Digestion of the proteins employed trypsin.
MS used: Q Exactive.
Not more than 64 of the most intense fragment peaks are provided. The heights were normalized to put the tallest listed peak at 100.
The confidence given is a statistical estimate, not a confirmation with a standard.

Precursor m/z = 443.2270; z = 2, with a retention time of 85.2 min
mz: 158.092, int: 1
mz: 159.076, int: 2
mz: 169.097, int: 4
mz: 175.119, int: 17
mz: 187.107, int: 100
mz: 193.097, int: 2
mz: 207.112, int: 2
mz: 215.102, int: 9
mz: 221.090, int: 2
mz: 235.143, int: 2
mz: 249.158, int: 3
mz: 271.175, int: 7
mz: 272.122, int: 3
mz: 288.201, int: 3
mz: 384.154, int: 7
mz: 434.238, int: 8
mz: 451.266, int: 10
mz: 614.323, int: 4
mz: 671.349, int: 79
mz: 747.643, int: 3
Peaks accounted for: {"y1": 175.119, "y2": 288.201, "y3": 451.266, "y4": 614.323, "y5": 671.349, "b2": 215.102, "b3": 272.122, "y1-NH3": 158.092, "y2-NH3": 271.175, "y3-NH3": 434.238, "a2": 187.107, "GY-CO internal": 193.097, "GY internal": 221.090, "GYY internal": 384.154}
Peptide call: DVGYYLR
ID confidence: near certain, 99%
PTMs: none; Calculated mass: 884.4392 Da